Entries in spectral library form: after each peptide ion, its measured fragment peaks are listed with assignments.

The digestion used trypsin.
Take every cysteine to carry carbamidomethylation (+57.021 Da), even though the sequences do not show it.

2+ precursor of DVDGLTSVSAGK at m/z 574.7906
129.10 ... 27 [y1-18]
187.11 ... 27 [a2]
215.10 ... 15 [b2]
242.18 ... 65
270.17 ... 23
310.21 ... 12
327.17 ... 11
381.26 ... 10
400.23 ... 15
472.23 ... 17
545.30 ... 21
548.30 ... 16 [y6]
603.33 ... 16
649.34 ... 56 [y7]
658.39 ... 30
659.39 ... 40
707.35 ... 15
730.87 ... 15
766.40 ... 35
772.47 ... 14
787.39 ... 16 [b8]
819.46 ... 18 [y9]
837.44 ... 50
859.51 ... 14
874.42 ... 49 [b9]
934.47 ... 58 [y10]
946.54 ... 16
974.50 ... 46
1003.45 ... 62
1189.55 ... 10
1313.62 ... 16
1329.62 ... 13
1347.62 ... 100
1412.72 ... 39
1461.73 ... 18
1525.79 ... 48
1616.82 ... 53
1622.84 ... 26
1622.85 ... 47
1721.91 ... 99
Conf.: confident, 99%

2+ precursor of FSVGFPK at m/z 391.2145
103.06 ... 3
120.08 ... 52 [immonium F]
143.12 ... 4
147.11 ... 3 [y1]
149.02 ... 8
162.09 ... 3
167.03 ... 3
187.13 ... 5
207.11 ... 24 [a2]
217.10 ... 3
226.15 ... 8
227.16 ... 5
235.11 ... 28 [b2]
244.17 ... 53 [y2]
256.20 ... 5
284.19 ... 3
288.16 ... 3
316.17 ... 10 [b3-18]
363.20 ... 4
382.22 ... 4 [prec-18^2+]
399.23 ... 8
419.26 ... 6
445.26 ... 6
448.26 ... 54 [y4]
501.80 ... 5
512.32 ... 5
530.29 ... 5 [y5-17]
538.28 ... 3 [b5]
547.32 ... 89 [y5]
548.32 ... 5
567.29 ... 10
572.34 ... 3
616.34 ... 4 [y6-18]
634.36 ... 100 [y6]
644.34 ... 10
661.38 ... 4
688.37 ... 4
774.48 ... 3
781.43 ... 85 [prec]
801.45 ... 5
Conf.: confident, 98%

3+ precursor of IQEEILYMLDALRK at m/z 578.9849
120.09 ... 16
131.12 ... 8
136.08 ... 26 [immonium Y]
143.12 ... 8
175.11 ... 11
215.14 ... 11
242.15 ... 29 [b2]
244.17 ... 8 [y4^2+]
259.10 ... 26
357.07 ... 8
370.13 ... 10
372.18 ... 21 [int. EEI]
424.25 ... 8
467.25 ... 10
487.34 ... 36 [y4]
519.27 ... 13
562.32 ... 10
595.34 ... 11
602.36 ... 52 [y5]
614.32 ... 13
642.35 ... 13
643.35 ... 15
715.43 ... 53 [y6]
716.46 ... 11
726.41 ... 20 [b6]
747.42 ... 29 [y12^2+]
776.39 ... 8
811.44 ... 8 [y13^2+]
811.94 ... 24
829.44 ... 10
846.49 ... 48 [y7]
882.44 ... 8
890.43 ... 8
1009.55 ... 100 [y8]
1010.57 ... 24
1122.66 ... 48
1490.87 ... 11
1494.82 ... 52
1605.82 ... 13
1734.95 ... 42 [prec]
Conf.: confident, 99%